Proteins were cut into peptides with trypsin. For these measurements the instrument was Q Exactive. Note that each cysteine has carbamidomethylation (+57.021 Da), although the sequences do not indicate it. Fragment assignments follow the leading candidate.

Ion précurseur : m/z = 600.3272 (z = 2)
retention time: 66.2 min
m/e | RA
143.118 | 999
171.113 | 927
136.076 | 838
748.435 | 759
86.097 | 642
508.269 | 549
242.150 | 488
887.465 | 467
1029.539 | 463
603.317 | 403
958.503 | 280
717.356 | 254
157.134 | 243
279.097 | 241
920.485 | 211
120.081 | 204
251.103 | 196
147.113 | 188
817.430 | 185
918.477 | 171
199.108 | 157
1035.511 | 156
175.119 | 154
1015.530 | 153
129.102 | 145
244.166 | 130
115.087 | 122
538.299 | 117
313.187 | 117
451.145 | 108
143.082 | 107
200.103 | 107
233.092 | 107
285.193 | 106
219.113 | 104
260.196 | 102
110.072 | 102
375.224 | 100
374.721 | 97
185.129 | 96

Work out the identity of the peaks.
147.113 is y1 +K, 260.196 is y2 +L, 375.224 is y3 +D, 603.317 is y5 +PM, 717.356 is y6 +N, 887.465 is y8 +GL, 958.503 is y9 +A, 1029.539 is y10 +A, 171.113 is b2 +AV, 242.150 is b3 +A, 313.187 is b4 +A, 129.102 is y1-18, 143.118 is a2, 285.193 is a4, 115.087 is internal AA-28, 143.082 is internal AA, 200.103 is internal AAG, 86.097 is immonium L/I

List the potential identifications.
AVAAGLNPMDLK
Match probability: 0.99

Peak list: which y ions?
y1, y2, y3, y5, y6, y8, y9 and y10.

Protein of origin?
Chaperonin GroEL (groL1, A0A9W6LQP1, Methylocystis echinoides), residues 106 to 117 (other genes whose proteins hold it: 1).

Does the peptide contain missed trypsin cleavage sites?
None were missed.

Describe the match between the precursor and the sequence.
Calculated m/z 600.3263 implies an error of +1.5 ppm.